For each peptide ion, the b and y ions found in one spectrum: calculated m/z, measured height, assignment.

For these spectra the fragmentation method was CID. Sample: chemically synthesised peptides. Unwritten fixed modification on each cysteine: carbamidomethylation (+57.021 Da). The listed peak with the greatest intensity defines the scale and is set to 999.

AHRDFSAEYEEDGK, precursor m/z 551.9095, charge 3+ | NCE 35
<pre>
m=204.134;h=110 "y2+"
m=209.103;h=40 "b2+"
m=240.619;h=30 "b4++"
m=314.154;h=70 "b5++"
m=319.161;h=80 "y3+"
m=357.670;h=230 "b6++"
m=365.204;h=20 "b3+"
m=370.659;h=190 "y6++"
m=393.188;h=420 "b7++"
m=435.180;h=30 "y7++"
m=448.204;h=220 "y4+"
m=457.709;h=999 "b8++"
m=470.698;h=20 "y8++"
m=480.231;h=50 "b4+"
m=539.241;h=190 "b9++"
m=577.246;h=330 "y5+"
m=603.762;h=140 "b10++"
m=627.300;h=80 "b5+"
m=668.284;h=80 "b11++"
m=714.332;h=120 "b6+"
m=723.313;h=160 "y12++"
m=725.797;h=390 "b12++"
m=740.310;h=699 "y6+"
m=754.308;h=40 "b13++"
m=785.369;h=190 "b7+"
m=791.842;h=30 "y13++"
m=869.352;h=250 "y7+"
m=914.411;h=190 "b8+"
m=940.389;h=110 "y8+"
m=1027.422;h=30 "y9+"
m=1077.475;h=20 "b9+"
</pre>

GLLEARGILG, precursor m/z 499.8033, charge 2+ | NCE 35
<pre>
m=171.113;h=40 "b2+"
m=189.123;h=200 "y2+"
m=284.197;h=60 "b3+"
m=359.229;h=50 "y4+"
m=405.745;h=120 "b8++"
m=413.239;h=40 "b4+"
m=414.751;h=230 "y8++"
m=462.287;h=999 "b9++"
m=471.293;h=30 "y9++"
m=484.277;h=40 "b5+"
m=515.330;h=20 "y5+"
m=586.367;h=70 "y6+"
m=640.378;h=60 "b6+"
m=697.399;h=10 "b7+"
m=715.410;h=100 "y7+"
m=810.483;h=539 "b8+"
m=828.494;h=40 "y8+"
</pre>

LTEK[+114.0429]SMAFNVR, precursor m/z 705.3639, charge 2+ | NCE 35
<pre>
m=274.187;h=90 "y2+"
m=344.182;h=20 "b3+"
m=388.230;h=310 "y3+"
m=402.700;h=30 "b6++"
m=511.752;h=10 "b8++"
m=533.777;h=260 "y8++"
m=535.299;h=549 "y4+"
m=586.320;h=310 "b4+"
m=598.298;h=350 "y9++"
m=606.336;h=569 "y5+"
m=618.308;h=10 "b10++"
m=648.822;h=839 "y10++"
m=673.352;h=190 "b5+"
m=737.376;h=410 "y6+"
m=804.392;h=190 "b6+"
m=824.408;h=999 "y7+"
m=875.429;h=230 "b7+"
m=1022.498;h=180 "b8+"
m=1066.546;h=190 "y8+"
m=1136.541;h=60 "b9+"
m=1195.589;h=80 "y9+"
m=1235.609;h=140 "b10+"
</pre>

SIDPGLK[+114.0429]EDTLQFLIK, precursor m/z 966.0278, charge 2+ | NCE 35
<pre>
m=520.349;h=20 "y4+"
m=583.309;h=20 "b6+"
m=648.408;h=20 "y5+"
m=674.877;h=10 "y10++"
m=731.419;h=10 "y11++"
m=759.930;h=20 "y12++"
m=779.891;h=10 "b13++"
m=808.456;h=999 "y13++"
m=825.446;h=20 "b7+"
m=862.540;h=30 "y7+"
m=865.970;h=120 "y14++"
m=977.567;h=20 "y8+"
m=1106.609;h=60 "y9+"
m=1348.747;h=50 "y10+"
</pre>

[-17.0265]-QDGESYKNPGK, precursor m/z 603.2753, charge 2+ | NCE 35
<pre>
m=204.134;h=120 "y2+"
m=227.066;h=60 "b2+"
m=272.166;h=20 "y5++"
m=284.088;h=110 "b3+"
m=301.187;h=999 "y3+"
m=353.698;h=60 "y6++"
m=396.164;h=30 "b7++"
m=397.214;h=739 "y7++"
m=413.130;h=420 "b4+"
m=415.230;h=649 "y4+"
m=453.185;h=110 "b8++"
m=461.735;h=60 "y8++"
m=490.246;h=779 "y9++"
m=500.162;h=300 "b5+"
m=501.712;h=60 "b9++"
m=530.223;h=50 "b10++"
m=543.325;h=759 "y5+"
m=547.759;h=30 "y10++"
m=663.226;h=90 "b6+"
m=706.388;h=619 "y6+"
m=791.321;h=140 "b7+"
m=793.420;h=769 "y7+"
m=905.364;h=889 "b8+"
m=922.463;h=20 "y8+"
m=979.484;h=10 "y9+"
m=1002.416;h=60 "b9+"
m=1059.438;h=250 "b10+"
</pre>

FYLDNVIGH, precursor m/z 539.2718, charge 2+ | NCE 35
<pre>
m=156.077;h=10 "y1+"
m=213.098;h=90 "y2+"
m=311.139;h=519 "b2+"
m=326.182;h=140 "y3+"
m=327.664;h=20 "y6++"
m=384.206;h=40 "y7++"
m=424.223;h=110 "b3+"
m=425.251;h=80 "y4+"
m=465.738;h=50 "y8++"
m=653.293;h=30 "b5+"
m=654.321;h=470 "y6+"
m=752.361;h=60 "b6+"
m=767.405;h=999 "y7+"
m=865.445;h=40 "b7+"
m=930.468;h=70 "y8+"
</pre>